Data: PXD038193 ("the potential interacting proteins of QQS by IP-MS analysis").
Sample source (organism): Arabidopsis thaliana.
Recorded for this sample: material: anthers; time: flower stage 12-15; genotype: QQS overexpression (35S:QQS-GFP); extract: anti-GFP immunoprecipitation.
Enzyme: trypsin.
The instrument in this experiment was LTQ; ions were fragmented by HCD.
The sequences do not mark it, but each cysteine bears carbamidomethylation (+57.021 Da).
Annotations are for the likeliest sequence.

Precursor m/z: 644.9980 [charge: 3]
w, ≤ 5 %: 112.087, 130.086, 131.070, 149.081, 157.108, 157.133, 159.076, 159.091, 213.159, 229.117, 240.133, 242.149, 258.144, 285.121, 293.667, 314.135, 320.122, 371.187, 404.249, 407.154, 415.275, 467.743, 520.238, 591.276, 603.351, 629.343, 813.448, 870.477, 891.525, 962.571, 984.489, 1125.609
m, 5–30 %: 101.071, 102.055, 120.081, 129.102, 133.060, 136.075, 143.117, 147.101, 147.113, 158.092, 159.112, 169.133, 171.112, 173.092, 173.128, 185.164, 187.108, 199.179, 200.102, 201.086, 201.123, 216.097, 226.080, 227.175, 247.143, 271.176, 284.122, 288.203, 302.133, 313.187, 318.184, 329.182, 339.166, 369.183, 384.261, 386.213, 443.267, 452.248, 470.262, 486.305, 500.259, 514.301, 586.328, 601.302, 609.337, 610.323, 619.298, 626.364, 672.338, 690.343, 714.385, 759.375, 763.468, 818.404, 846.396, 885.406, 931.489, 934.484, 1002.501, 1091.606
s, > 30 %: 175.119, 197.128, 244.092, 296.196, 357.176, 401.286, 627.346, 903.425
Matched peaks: {"175.119": "y1 +R", "386.213": "y3 +PN", "500.259": "y4 +N", "601.302": "y5 +T", "672.338": "y6 +A", "759.375": "y7 +S", "846.396": "y8 +S", "903.425": "y9 +G", "1002.501": "y10 +V", "714.385": "y14²⁺", "187.108": "b2 +VS", "302.133": "b3 +D", "619.298": "b6 +FGL", "690.343": "b7 +A", "818.404": "b8 +Q", "931.489": "b9 +L", "157.108": "y1-H2O", "158.092": "y1-NH3", "369.183": "y3-NH3", "371.187": "y7-H2O²⁺", "885.406": "y9-H2O", "984.489": "y10-H2O", "284.122": "b3-H2O", "159.112": "a2", "242.149": "int GLA", "313.187": "int LAQ", "320.122": "int DFG", "407.154": "int SDFG", "101.071": "Q immonium", "112.087": "R-NH3 immonium", "120.081": "F immonium"}
Match: VSDFGLAQLVGSSATNPNR (99%)
PTMs: none
Chemical formula: C82H133N25O29
Mass error: +1.1 ppm
Explained intensity: 35%
Bond coverage: 15 of 18
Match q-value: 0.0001
Precursor neutral mass: 1931.972 Da
Order not shown by the fragments: V1-S2, F4-G5, P17-N18